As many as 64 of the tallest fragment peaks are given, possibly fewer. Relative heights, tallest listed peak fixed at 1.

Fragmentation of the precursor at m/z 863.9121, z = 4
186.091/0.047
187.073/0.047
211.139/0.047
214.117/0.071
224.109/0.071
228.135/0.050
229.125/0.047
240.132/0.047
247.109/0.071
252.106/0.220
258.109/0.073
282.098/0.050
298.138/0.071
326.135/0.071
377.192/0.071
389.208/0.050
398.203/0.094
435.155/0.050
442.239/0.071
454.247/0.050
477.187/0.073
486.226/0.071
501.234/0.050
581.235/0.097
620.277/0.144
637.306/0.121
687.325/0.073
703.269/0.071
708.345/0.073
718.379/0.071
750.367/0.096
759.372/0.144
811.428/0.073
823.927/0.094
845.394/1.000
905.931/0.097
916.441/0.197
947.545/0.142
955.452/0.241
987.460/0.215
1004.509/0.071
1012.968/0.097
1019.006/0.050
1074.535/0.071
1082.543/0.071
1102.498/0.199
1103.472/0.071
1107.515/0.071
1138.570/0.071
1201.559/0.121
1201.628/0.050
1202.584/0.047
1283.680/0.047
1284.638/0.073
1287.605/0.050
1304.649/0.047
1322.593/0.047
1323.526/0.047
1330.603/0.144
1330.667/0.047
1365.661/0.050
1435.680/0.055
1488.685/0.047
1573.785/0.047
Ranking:
1. NHAEELAALRAQMSSSNVNVEVDAAPQQDMAR [very likely]
Chemical formula: C140H230N46O52S2
Monoisotopic mass: 3451.6209 Da
Error: -0.5 ppm
Intensity explained: 52%
Cleavages seen: 13 of 31
From protein: IF rod domain-containing protein (LOC109047310, A0A8C2BDE3)
Position in protein: 216-247
Species: Cyprinus carpio
Precursor neutral mass: 3451.619 Da
Stretches of unproven order: N1-H2, A3-E5, L6-Q12, M13-N17, N19-V20, P26-Q27, Q28-D29, M30-R32
Peak assignments: int NV (214.117) | int AAP (240.132) | b2 (252.106) | int DAA (258.109) | y3 (377.192) | b4-NH3 (435.155) | b5 (581.235) | y5 (620.277) | b18(3+) (637.306) | b20(3+) (708.345) | y7 (845.394) | b17(2+) (905.931) | y8 (916.441) | b18(2+) (955.452) | y9 (987.460) | y10 (1102.498) | y11 (1201.559) | b12 (1304.649) | y12 (1330.603)

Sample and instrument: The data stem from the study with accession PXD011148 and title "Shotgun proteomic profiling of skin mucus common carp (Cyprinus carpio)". Sample organism: Cyprinus carpio. The sample: material: skin mucus; treatment: non-exposed control; group: non-exposed control. The peptides result from digestion with trypsin. Measured on TripleTOF 5600.